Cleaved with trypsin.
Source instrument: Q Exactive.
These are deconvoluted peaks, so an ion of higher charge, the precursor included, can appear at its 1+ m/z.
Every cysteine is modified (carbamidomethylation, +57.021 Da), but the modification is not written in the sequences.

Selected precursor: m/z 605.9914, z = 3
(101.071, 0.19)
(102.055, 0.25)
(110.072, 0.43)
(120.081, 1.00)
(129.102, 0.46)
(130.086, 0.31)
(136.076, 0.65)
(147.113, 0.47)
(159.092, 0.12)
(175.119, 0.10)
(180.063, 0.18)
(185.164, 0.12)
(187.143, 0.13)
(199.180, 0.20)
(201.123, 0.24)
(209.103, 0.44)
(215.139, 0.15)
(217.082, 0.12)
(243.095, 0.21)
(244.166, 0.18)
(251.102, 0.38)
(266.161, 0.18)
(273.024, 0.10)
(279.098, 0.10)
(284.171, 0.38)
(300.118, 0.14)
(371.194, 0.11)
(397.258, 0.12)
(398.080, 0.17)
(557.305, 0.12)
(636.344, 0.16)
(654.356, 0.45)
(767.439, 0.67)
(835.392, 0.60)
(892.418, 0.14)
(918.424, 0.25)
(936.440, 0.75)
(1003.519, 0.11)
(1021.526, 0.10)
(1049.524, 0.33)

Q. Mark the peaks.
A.
147.113,y1 +K
284.171,y2 +H
397.258,y3 +I
654.356,y5 +EQ
767.439,y6 +L
279.098,b2 +DY
835.392,b7
936.440,b8 +T
1049.524,b9 +L
129.102,y1-18
130.086,y1-17
266.161,y2-18
636.344,y5-18
918.424,b8-18
251.102,a2
1021.526,a9
187.143,int(TL-28)
215.139,int(TL)
217.082,int(DT)
371.194,int(LEQ)
101.071,immonium Q
102.055,immonium E
110.072,immonium H
136.076,immonium Y

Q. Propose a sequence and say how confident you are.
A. DYTRALDTLLEQIHK (very strong)

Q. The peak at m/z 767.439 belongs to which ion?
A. What appears at m/z 767.439 is y6, namely the last 6 residues (LEQIHK), charge 1+.